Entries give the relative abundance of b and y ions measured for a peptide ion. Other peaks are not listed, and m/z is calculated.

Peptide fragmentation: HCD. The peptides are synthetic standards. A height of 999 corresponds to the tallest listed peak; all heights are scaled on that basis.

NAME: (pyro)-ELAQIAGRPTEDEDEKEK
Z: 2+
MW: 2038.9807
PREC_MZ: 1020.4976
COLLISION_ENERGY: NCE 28
No., m/z, height, label
1, 147.113, 30, y(1)
2, 276.155, 220, y(2)
3, 296.160, 70, b(3)
4, 404.250, 230, y(3)
5, 424.219, 320, b(4)
6, 533.293, 460, y(4)
7, 537.303, 180, b(5)
8, 608.340, 60, b(6)
9, 648.320, 100, y(5)
10, 716.831, 40, y(12)++
11, 752.350, 40, y(13)++
12, 777.362, 230, y(6)
13, 808.892, 40, y(14)++
14, 821.463, 250, b(8)
15, 872.921, 30, y(15)++
16, 892.389, 100, y(7)
17, 908.440, 40, y(16)++
18, 947.445, 999, b(17)++
19, 1148.606, 130, b(11)
20, 1219.532, 140, y(10)
21, 1263.633, 330, b(12)
22, 1392.675, 130, b(13)
23, 1432.655, 50, y(12)
24, 1503.692, 70, y(13)
25, 1507.702, 370, b(14)
26, 1616.776, 30, y(14)
27, 1636.745, 300, b(15)
28, 1764.840, 100, b(16)
END

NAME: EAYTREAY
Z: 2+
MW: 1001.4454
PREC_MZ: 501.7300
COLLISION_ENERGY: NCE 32
No., m/z, height, label
1, 182.081, 719, y(1)
2, 201.087, 150, b(2)
3, 253.118, 90, y(2)
4, 311.153, 20, b(5)++
5, 364.150, 20, b(3)
6, 401.690, 50, y(6)++
7, 538.262, 350, y(4)
8, 621.299, 250, b(5)
9, 639.310, 999, y(5)
10, 750.342, 40, b(6)
11, 802.373, 879, y(6)
12, 821.379, 80, b(7)
13, 873.410, 140, y(7)
END

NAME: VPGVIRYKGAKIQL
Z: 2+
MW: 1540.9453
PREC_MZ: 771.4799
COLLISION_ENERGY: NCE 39
No., m/z, height, label
1, 132.102, 215, y(1)
2, 197.128, 817, b(2)
3, 254.150, 752, b(3)
4, 260.160, 365, y(2)
5, 353.218, 204, b(4)
6, 585.361, 344, b(11)++
7, 622.404, 215, b(6)
8, 641.903, 236, b(12)++
9, 705.933, 129, b(13)++
10, 721.946, 204, y(13)++
11, 913.562, 172, b(8)
12, 970.583, 161, b(9)
13, 1041.620, 473, b(10)
14, 1169.715, 999, b(11)
15, 1189.742, 193, y(10)
16, 1282.799, 140, b(12)
17, 1345.831, 204, y(12)
18, 1442.884, 193, y(13)
END

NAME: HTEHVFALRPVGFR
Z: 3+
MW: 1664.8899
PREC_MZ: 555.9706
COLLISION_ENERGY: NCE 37
No., m/z, height, label
1, 175.119, 500, y(1)
2, 239.114, 380, b(2)
3, 288.169, 40, y(5)++
4, 368.156, 270, b(3)
5, 376.180, 30, b(6)++
6, 379.209, 240, y(3)
7, 411.698, 30, b(7)++
8, 458.280, 60, y(8)++
9, 478.277, 40, y(4)
10, 505.215, 70, b(4)
11, 531.814, 310, y(9)++
12, 546.291, 40, b(9)++
13, 575.330, 440, y(5)
14, 581.348, 410, y(10)++
15, 649.878, 709, y(11)++
16, 714.399, 759, y(12)++
17, 751.352, 20, b(6)
18, 764.923, 999, y(13)++
19, 1062.621, 80, y(9)
END

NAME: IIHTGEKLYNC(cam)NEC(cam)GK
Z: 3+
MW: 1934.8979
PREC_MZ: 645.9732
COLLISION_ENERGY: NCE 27
No., m/z, height, label
1, 147.113, 67, y(1)
2, 204.134, 111, y(2)
3, 227.175, 133, b(2)
4, 364.165, 133, y(3)
5, 364.234, 355, b(3)
6, 390.224, 22, b(7)++
7, 441.166, 22, y(7)++
8, 446.766, 44, b(8)++
9, 465.282, 67, b(4)
10, 493.208, 44, y(4)
11, 522.697, 44, y(8)++
12, 528.298, 44, b(9)++
13, 607.250, 89, y(5)
14, 643.287, 44, y(10)++
15, 651.346, 22, b(6)
16, 707.808, 22, y(11)++
17, 736.319, 355, y(12)++
18, 767.281, 155, y(6)
19, 779.441, 44, b(7)
20, 786.843, 866, y(13)++
21, 855.372, 999, y(14)++
22, 881.324, 222, y(7)
23, 911.914, 44, y(15)++
24, 1044.387, 155, y(8)
25, 1157.471, 67, y(9)
END

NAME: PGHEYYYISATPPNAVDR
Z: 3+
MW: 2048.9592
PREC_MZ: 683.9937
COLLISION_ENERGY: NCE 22
No., m/z, height, label
1, 175.119, 20, y(1)
2, 384.704, 769, y(7)++
3, 435.227, 130, y(8)++
4, 455.690, 100, b(7)++
5, 512.232, 80, b(8)++
6, 555.748, 160, b(9)++
7, 584.246, 10, b(5)
8, 591.267, 130, b(10)++
9, 641.791, 330, b(11)++
10, 671.347, 150, y(6)
11, 747.310, 70, b(6)
12, 768.400, 999, y(7)
13, 795.865, 70, b(14)++
14, 831.383, 10, b(15)++
15, 869.448, 210, y(8)
16, 910.373, 190, b(7)
17, 940.485, 80, y(9)
18, 1023.457, 140, b(8)
19, 1027.517, 150, y(10)
20, 1110.489, 50, b(9)
21, 1181.526, 70, b(10)
22, 1282.574, 180, b(11)
END

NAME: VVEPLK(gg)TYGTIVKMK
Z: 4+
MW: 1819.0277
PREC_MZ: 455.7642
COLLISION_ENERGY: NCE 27
No., m/z, height, label
1, 147.113, 350, y(1)
2, 199.144, 859, b(2)
3, 253.162, 70, y(4)++
4, 278.153, 240, y(2)
5, 309.704, 100, y(5)++
6, 328.187, 280, b(3)
7, 360.228, 90, y(6)++
8, 388.739, 340, y(7)++
9, 406.248, 280, y(3)
10, 425.239, 100, b(4)
11, 428.244, 90, y(10)+++
12, 470.270, 360, y(8)++
13, 498.290, 549, y(12)+++
14, 505.317, 779, y(4)
15, 520.794, 739, y(9)++
16, 618.401, 310, y(5)
17, 641.863, 280, y(10)++
18, 698.405, 100, y(11)++
19, 719.448, 260, y(6)
20, 746.931, 999, y(12)++
21, 776.470, 979, y(7)
22, 939.533, 190, y(8)
23, 1040.581, 140, y(9)
END